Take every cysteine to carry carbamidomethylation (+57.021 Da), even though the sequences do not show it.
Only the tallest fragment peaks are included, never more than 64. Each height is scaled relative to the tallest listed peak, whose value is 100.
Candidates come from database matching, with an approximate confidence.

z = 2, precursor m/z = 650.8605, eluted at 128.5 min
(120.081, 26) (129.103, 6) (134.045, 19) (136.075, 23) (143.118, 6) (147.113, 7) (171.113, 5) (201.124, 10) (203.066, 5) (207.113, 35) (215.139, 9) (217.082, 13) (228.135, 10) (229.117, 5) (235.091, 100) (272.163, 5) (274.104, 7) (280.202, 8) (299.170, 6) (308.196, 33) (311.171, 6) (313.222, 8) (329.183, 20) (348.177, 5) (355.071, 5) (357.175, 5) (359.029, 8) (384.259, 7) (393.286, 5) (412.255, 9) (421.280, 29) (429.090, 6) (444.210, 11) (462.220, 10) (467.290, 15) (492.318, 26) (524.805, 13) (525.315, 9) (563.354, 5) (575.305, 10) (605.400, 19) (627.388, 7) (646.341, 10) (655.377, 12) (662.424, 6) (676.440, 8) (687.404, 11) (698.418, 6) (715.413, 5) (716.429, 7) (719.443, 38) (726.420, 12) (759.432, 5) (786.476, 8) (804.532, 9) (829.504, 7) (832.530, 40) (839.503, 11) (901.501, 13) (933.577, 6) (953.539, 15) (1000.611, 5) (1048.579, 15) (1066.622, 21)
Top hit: AYPPILALGGLTD
Confidence: 0.99
Modified residues: none
Molecular formula: C61H97N13O18
Monoisotopic mass: 1299.7075 Da
Share of listed intensity explained: 55%
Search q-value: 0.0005
Precursor neutral mass: 1299.706 Da
Termini: one end was not made by the enzyme
Peak identities:
  134.045 y1
  235.091 y2
  348.177 y3
  462.220 y5
  575.305 y6
  646.341 y7
  759.432 y8
  655.377 b6
  726.420 b7
  839.503 b8
  953.539 b10
  1066.622 b11
  217.082 y2-H2O
  444.210 y5-H2O
  207.113 a2
  627.388 a6
  228.135 LGG internal
  272.163 GLT internal
  299.170 ALGG internal
  308.196 PPI internal
  329.183 GGLT internal
  421.280 PPIL internal
  492.318 PPILA internal
  605.400 PPILAL internal
  136.075 imm. Y

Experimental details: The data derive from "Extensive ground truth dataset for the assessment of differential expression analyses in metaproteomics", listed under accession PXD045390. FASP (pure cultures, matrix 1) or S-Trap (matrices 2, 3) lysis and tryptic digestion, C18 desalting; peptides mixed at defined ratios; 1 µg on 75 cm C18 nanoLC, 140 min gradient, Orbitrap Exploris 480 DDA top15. The proteins underwent trypsin digestion. Fragment spectra were generated by HCD and measured on Orbitrap Exploris 480.